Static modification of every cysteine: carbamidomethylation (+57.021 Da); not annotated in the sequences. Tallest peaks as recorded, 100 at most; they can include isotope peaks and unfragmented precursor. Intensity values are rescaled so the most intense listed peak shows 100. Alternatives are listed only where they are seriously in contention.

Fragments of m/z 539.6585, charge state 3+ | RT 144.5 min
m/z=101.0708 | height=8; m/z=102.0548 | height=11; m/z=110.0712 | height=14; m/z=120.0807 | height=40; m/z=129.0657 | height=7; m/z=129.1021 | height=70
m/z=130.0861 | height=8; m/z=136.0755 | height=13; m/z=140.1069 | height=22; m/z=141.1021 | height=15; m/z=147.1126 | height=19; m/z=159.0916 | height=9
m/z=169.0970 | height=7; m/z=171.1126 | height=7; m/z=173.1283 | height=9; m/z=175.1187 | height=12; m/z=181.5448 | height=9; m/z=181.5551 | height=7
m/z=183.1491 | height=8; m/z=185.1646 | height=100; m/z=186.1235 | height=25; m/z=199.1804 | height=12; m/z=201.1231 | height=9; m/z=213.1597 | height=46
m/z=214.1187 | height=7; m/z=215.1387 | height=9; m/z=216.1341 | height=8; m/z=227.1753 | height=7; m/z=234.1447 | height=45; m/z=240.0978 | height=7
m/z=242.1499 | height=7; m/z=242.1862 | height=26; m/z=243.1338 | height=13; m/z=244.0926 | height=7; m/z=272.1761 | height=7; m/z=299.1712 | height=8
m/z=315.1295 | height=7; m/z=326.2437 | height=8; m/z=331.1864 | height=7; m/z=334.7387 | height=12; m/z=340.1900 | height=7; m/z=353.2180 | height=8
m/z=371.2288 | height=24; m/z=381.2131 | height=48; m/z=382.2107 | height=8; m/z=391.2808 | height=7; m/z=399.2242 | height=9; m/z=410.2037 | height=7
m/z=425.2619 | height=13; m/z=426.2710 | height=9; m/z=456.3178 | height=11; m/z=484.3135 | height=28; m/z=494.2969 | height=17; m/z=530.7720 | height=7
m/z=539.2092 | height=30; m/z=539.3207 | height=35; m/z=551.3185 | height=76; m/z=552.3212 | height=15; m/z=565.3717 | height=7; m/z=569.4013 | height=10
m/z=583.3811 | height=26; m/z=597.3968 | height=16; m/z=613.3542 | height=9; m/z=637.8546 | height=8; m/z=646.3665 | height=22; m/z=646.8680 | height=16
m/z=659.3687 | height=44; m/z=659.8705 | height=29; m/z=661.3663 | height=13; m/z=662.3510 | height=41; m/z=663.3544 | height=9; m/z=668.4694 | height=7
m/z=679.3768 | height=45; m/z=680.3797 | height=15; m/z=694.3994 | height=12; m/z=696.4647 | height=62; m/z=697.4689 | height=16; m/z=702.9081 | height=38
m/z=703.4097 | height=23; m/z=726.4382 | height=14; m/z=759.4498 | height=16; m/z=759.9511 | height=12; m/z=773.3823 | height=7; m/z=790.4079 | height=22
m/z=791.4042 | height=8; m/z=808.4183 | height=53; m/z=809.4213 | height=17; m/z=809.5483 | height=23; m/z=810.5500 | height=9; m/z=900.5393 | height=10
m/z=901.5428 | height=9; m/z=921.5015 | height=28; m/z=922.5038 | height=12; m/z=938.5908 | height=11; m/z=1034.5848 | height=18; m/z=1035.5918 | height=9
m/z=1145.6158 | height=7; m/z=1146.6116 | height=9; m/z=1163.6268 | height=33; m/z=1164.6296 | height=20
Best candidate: VLLKEILEQGLFSK (0.99)
Mods: none | Theoretical neutral mass: 1615.9549 Da | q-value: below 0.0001 | Protein: Protein HTATIP2 (HTATIP2, Q9BUP3) | Protein positions: 33-46 | Neutral mass: 1615.954 Da
Fragment annotation: Q immonium 101.0708 | E immonium 102.0548 | F immonium 120.0807 | y1-H2O 129.1021 | y1-NH3 130.0861 | y1 147.1126 | internal GL 171.1126 | a2 185.1646 | internal LL-CO 199.1804 | b2 213.1597 | internal EI-CO 215.1387 | y2-H2O 216.1341 | internal LL 227.1753 | y2 234.1447 | internal LK 242.1862 | internal EI 243.1338 | internal QGL 299.1712 | internal EQG 315.1295 | b3 326.2437 | y6-H2O++ 331.1864 | y6++ 340.1900 | internal LKE-H2O 353.2180 | internal LKE 371.2288 | y3 381.2131 | internal LLKE 484.3135 | y4 494.2969 | y5 551.3185 | y5 M+1 552.3212 | b5-H2O 565.3717 | b5 583.3811 | y11-NH3++ 637.8546 | y11++ 646.3665 | y11++ M+1 646.8680 | y6-H2O 661.3663 | y6-NH3 662.3510 | y6-NH3 M+1 663.3544 | a6 668.4694 | y6 679.3768 | y6 M+1 680.3797 | y12-NH3++ 694.3994 | b6 696.4647 | b6 M+1 697.4689 | y12++ 702.9081 | y12++ M+1 703.4097 | y13++ 759.4498 | y13++ M+1 759.9511 | y7-H2O 790.4079 | y7-H2O M+1 791.4042 | y7 808.4183 | y7 M+1 809.4213 | b7 809.5483 | b7 M+1 810.5500 | y8 921.5015 | y8 M+1 922.5038 | b8 938.5908 | y9 1034.5848 | y9 M+1 1035.5918 | y10-H2O 1145.6158 | y10-NH3 1146.6116 | y10 1163.6268 | y10 M+1 1164.6296

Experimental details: Organisms in this study: Escherichia coli and Homo sapiens. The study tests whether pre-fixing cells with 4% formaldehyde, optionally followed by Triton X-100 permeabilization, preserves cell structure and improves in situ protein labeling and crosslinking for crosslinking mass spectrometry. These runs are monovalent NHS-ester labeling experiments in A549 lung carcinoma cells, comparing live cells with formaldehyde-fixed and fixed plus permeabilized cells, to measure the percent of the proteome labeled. Recorded for this sample: strain: A549; material: cells; treatment: 4% formaldehyde fixation; dose: 1 mM labeling reagent; time: 30 min labeling; medium: Ham's F-12K with 10% FBS. Enzyme: trypsin. Note that the data were acquired on Orbitrap Eclipse with HCD fragmentation.